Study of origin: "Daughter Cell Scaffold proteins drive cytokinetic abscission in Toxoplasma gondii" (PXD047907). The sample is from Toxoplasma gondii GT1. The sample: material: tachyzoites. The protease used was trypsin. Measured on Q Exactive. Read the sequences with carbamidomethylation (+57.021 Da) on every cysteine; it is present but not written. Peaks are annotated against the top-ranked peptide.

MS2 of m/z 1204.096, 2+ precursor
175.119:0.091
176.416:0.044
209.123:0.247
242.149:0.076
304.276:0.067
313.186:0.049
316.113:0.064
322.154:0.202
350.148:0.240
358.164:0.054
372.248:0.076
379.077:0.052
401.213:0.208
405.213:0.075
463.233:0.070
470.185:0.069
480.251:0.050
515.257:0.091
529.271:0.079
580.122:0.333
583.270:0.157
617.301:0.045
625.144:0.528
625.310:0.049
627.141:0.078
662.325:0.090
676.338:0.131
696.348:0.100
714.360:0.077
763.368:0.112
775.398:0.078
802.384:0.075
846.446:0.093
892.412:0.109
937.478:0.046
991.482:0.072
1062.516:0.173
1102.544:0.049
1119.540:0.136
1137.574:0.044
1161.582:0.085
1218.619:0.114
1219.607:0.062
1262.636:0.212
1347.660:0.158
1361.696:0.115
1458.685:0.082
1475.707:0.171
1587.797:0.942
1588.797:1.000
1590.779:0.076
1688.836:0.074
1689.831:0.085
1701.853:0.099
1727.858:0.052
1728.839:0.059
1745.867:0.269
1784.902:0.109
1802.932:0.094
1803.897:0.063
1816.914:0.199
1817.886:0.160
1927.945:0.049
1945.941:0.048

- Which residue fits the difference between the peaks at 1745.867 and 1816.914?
  The gap equals 71.047 and corresponds to alanine (A), which has a residue mass of 71.037.

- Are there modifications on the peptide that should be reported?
  No.

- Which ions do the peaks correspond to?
    175.119 y1 +R
  401.213 y3 +PE
  529.271 y4 +Q
  676.338 y5 +F
  775.398 y6 +V
  846.446 y7 +A
  1062.516 y9 +SE
  1161.582 y10 +V
  1262.636 y11 +T
  1361.696 y12 +V
  1587.797 y14 +PE
  1688.836 y15 +T
  1745.867 y16 +G
  1816.914 y17 +A
  350.148 b2 +WY
  463.233 b3 +L
  662.325 b5 +QA
  1727.858 y16-H2O
  1728.839 y16-NH3
  1927.945 y18-NH3
  1102.544 y20-NH3++
  802.384 b7-H2O
  322.154 a2
  242.149 internal LQ
  313.186 internal LQA
  405.213 internal YLQ
  1588.797 y14 isotope
  1689.831 y15 isotope

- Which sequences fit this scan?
  WYLQAGTPEVTVSEAVFQPER (prob. 99%)